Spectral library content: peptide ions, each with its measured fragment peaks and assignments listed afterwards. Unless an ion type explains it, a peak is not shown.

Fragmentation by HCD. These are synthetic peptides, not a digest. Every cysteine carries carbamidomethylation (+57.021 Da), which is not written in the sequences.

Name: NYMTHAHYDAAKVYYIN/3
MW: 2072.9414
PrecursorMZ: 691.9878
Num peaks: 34
133.061 39 y1
136.076 29 Y immonium
229.118 7 y2-NH3
246.145 12 y2
249.159 8 internal YI-CO
250.118 93 a2
277.155 8 internal YI
278.113 34 b2
299.138 7 internal YY-CO
327.134 8 internal YY
409.154 16 b3
428.182 12 b7++
509.713 6 b8++
510.211 7 b8++ M+1
567.226 14 b9++
602.745 10 b10++
654.307 8 y5-NH3
685.982 7 precursor-H2O+++
686.312 100 precursor-NH3+++
751.842 11 b13++
774.371 7 y13-NH3++
782.879 6 y13++
783.380 9 y13++ M+1
824.893 14 y14-NH3++
833.400 44 y14++
855.355 10 b7
889.916 6 y15-H2O++
890.415 32 y15-NH3++
898.925 60 y15++
906.399 6 b15-NH3++
914.909 42 b15++
971.452 33 b16++
1056.537 7 y9
1275.518 7 b11
Certainty: 99%

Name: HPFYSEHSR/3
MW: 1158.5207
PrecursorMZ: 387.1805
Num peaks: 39
102.054 1 E immonium
110.071 100 H immonium
112.087 1 R-NH3 immonium
120.081 12 F immonium
136.076 19 Y immonium
158.092 3 y1-NH3
175.119 13 y1
191.103 2 y3-H2O++
200.109 4 y3++
225.099 4 internal HS
235.119 11 b2
244.140 1 y2-H2O
245.127 10 y2-NH3
249.098 3 internal EH-H2O
262.151 15 y2
267.108 2 internal EH
283.144 4 internal FY-CO
311.139 1 internal FY
336.129 3 internal SEH-H2O
354.139 2 internal SEH
364.176 21 b3-H2O
381.199 2 y3-H2O
382.184 9 b3
399.210 16 y3
408.193 1 internal PFY
510.241 2 y4-H2O
517.203 2 internal YSEH
527.238 1 b4-H2O
528.250 4 y4
597.269 3 y5-H2O
598.261 2 y5-NH3
614.274 1 b5-H2O
615.284 14 y5
760.341 3 y6-H2O
761.330 2 b6
778.347 14 y6
907.403 1 y7-H2O
908.396 2 y7-NH3
925.415 10 y7
Certainty: 99%